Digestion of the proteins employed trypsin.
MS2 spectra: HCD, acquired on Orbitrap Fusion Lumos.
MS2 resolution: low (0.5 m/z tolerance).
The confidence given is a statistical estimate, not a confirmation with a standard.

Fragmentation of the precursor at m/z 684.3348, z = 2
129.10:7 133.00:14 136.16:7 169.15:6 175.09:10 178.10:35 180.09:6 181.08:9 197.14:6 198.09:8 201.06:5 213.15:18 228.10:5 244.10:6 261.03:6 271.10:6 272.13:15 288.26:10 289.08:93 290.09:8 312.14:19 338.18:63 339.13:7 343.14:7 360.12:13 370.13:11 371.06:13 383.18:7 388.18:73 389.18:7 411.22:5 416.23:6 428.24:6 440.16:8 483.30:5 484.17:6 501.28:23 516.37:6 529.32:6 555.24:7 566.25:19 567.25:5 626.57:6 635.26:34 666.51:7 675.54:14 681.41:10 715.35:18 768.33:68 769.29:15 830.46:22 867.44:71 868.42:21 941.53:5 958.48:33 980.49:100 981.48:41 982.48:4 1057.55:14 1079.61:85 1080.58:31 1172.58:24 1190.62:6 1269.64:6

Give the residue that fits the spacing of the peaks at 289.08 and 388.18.
The gap amounts to 99.10; the matching residue is valine (V) at residue mass 99.07.

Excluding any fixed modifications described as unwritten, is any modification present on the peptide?
Yes: carbamidomethylation on C1.

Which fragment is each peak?
175.09 [y1], 338.18 [y2], 566.25 [y4], 681.41 [y5], 768.33 [y6], 867.44 [y7], 980.49 [y8], 1079.61 [y9], 289.08 [b2], 388.18 [b3], 501.28 [b4], 1190.62 [y10-NH3], 271.10 [b2-H2O], 272.13 [b2-NH3], 370.13 [b3-H2O], 371.06 [b3-NH3], 483.30 [b4-H2O], 484.17 [b4-NH3], 133.00 [a1], 261.03 [a2], 360.12 [a3], 675.54 [parent-H2O^2], 136.16 [imm Y], 389.18 [b3 isotope], 567.25 [y4 isotope], 769.29 [y6 isotope], 868.42 [y7 isotope], 981.48 [y8 isotope], 1080.58 [y9 isotope]

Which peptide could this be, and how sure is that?
C[Carbamidomethyl]QVLVSDIDYR (0.99)

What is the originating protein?
Nebulin (NEB, P20929), residues 4316 to 4326.

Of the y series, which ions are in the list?
y1, y2, y4, y5, y6, y7, y8 and y9.

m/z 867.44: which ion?
For m/z 867.44, the assignment is y7: the last 7 residues (VSDIDYR), charge 1+.

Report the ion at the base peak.
The peak at m/z 980.49 comes from y8, that is, the last 8 residues (LVSDIDYR), charge 1+.